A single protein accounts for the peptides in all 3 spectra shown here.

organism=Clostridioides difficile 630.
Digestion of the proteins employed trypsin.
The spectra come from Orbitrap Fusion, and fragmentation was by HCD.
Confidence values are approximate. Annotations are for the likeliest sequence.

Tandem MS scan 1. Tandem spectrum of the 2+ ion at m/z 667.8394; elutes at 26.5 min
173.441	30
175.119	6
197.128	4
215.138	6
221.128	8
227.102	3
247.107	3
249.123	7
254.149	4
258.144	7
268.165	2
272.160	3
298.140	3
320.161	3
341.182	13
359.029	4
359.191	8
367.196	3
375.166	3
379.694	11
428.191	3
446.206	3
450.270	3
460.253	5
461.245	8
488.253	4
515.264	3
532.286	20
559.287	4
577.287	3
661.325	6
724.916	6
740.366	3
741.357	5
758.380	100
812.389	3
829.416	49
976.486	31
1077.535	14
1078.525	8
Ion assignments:
ion	m/z
y1 +R	175.119
y4 +GTQ	461.245
y5 +A	532.286
y6 +E	661.325
y7 +P	758.380
y7^2	379.694
y8 +A	829.416
y9 +F	976.486
y10 +T	1077.535
b3 +SGL	258.144
b4 +T	359.191
y5-NH3	515.264
y7-H2O	740.366
y7-NH3	741.357
y8-NH3	812.389
b4-H2O	341.182
b5-H2O	488.253
b6-H2O	559.287
int(LT-H2O)	197.128
int(LT)	215.138
int(TF-CO)	221.128
int(PE)	227.102
int(TF)	249.123
int(GLT-H2O)	254.149
int(GLT)	272.160
int(APE)	298.140
int(TFA)	320.161
Putative peptide: SGLTFAPEAGTQR 0.99

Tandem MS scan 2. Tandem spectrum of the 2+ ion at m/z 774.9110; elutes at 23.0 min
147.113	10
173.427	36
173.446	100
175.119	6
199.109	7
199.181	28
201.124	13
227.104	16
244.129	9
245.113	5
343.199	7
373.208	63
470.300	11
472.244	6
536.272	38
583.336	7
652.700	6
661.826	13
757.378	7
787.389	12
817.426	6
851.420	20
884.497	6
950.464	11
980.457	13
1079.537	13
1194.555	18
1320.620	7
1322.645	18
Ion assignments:
ion	m/z
y1 +K	147.113
y3 +PE	373.208
y4 +Y	536.272
y7 +TVD	851.420
y8 +E	980.457
y9 +V	1079.537
y10 +D	1194.555
y11 +K	1322.645
y11^2	661.826
b4	470.300
a2	199.181
int(PE-CO)	199.109
int(TV)	201.124
int(PE)	227.104
int(KD)	244.129
int(KDV)	343.199
Putative peptide: IIKDVETVDYPEK 0.99

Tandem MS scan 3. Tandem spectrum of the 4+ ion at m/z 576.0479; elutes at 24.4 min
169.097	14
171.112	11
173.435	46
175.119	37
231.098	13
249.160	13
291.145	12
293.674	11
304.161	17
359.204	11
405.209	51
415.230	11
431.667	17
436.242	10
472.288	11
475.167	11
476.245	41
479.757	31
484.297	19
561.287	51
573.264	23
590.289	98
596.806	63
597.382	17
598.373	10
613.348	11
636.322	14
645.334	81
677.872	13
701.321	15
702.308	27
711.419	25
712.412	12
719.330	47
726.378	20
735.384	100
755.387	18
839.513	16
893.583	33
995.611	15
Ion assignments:
ion	m/z
y1 +R	175.119
y2 +E	304.161
y3 +T	405.209
y4 +A	476.245
y5 +N	590.289
y6 +E	719.330
b4	484.297
b5 +I	597.382
b6 +N	711.419
b7 +K	839.513
b9 +GV	995.611
b11^2 +TE	613.348
b12^2 +E	677.872
b13^2 +D	735.384
y5-NH3	573.264
y6-H2O	701.321
y6-NH3	702.308
b13-H2O^2	726.378
int(TE)	231.098
int(TEED)	475.167
Putative peptide: LRDVINKGVTEEDLENATER 0.99

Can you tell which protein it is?
Radical SAM-superfamily protein (CD630_11580, Q18B18).

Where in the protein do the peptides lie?
IIKDVETVDYPEK (236-248), SGLTFAPEAGTQR (364-376), LRDVINKGVTEEDLENATER (377-396).

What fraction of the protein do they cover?
Of 614 residues, they cover 46 (7%).